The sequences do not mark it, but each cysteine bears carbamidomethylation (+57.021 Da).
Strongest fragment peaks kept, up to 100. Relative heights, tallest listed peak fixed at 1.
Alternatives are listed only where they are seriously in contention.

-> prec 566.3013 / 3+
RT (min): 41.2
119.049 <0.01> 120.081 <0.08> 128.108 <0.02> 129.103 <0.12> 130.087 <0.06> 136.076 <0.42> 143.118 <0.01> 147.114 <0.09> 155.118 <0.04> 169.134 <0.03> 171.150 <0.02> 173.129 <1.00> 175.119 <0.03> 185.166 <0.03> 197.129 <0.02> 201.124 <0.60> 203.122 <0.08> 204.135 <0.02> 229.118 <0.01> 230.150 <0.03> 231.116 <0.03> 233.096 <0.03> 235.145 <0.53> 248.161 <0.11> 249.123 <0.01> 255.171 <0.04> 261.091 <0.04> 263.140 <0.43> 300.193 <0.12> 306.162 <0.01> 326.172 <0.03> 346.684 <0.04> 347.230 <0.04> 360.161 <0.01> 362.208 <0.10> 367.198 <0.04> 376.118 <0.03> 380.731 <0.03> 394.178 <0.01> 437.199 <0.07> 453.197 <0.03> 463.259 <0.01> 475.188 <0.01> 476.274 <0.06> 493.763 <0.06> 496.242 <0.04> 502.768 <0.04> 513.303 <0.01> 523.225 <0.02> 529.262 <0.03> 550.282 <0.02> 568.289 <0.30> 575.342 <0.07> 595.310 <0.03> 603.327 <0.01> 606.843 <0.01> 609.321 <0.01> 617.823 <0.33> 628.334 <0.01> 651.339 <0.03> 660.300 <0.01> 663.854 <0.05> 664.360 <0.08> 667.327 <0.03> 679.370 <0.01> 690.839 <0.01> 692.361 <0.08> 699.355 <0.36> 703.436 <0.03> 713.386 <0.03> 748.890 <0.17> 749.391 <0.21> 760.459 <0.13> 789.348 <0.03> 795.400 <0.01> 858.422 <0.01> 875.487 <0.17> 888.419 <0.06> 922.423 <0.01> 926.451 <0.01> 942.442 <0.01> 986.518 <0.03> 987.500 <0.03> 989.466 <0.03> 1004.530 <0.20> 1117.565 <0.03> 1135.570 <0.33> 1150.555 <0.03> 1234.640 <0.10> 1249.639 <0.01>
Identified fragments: 129.103 y1-H2O+, 130.087 y1-NH3+, 136.076 imm. Y, 147.114 y1+, 173.129 a2+, 201.124 b2+, 203.122 int. VM-CO, 229.118 int. VE, 230.150 y2-H2O+, 231.116 int. VM, 233.096 int. ME-CO, 235.145 int. VY-CO, 248.161 y2+, 261.091 int. ME, 263.140 int. VY, 300.193 b3+, 347.230 y3+, 360.161 int. VME, 362.208 int. VYV, 376.118 int. MED, 380.731 y7++, 394.178 int. YVM, 463.259 b4+, 475.188 int. VMED, 476.274 y4+, 493.763 y9-H2O++, 502.768 y9++, 523.225 int. YVME, 568.289 y10++, 575.342 y5+, 617.823 y11++, 667.327 b12-NH3++, 690.839 y12-NH3++, 699.355 y12++, 703.436 y6+, 748.890 y13++, 749.391 y13++ isotope, 760.459 y7+, 875.487 y8+, 986.518 y9-H2O+, 987.500 y9-NH3+, 1004.530 y9+, 1117.565 y10-H2O+, 1135.570 y10+, 1234.640 y11+
Candidate peptides:
1. SLVYVMEDGKVEVTK - 0.99
Calculated monoisotopic mass: 1695.8753 Da | Intensity explained: 84% | Source protein: cGMP-dependent protein kinase 1 (PRKG1, Q13976) | Protein positions: 138-152 | Organism: Homo sapiens | Neutral mass: 1695.882 Da

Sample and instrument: This sample is of Homo sapiens origin. The method of fragmentation was HCD.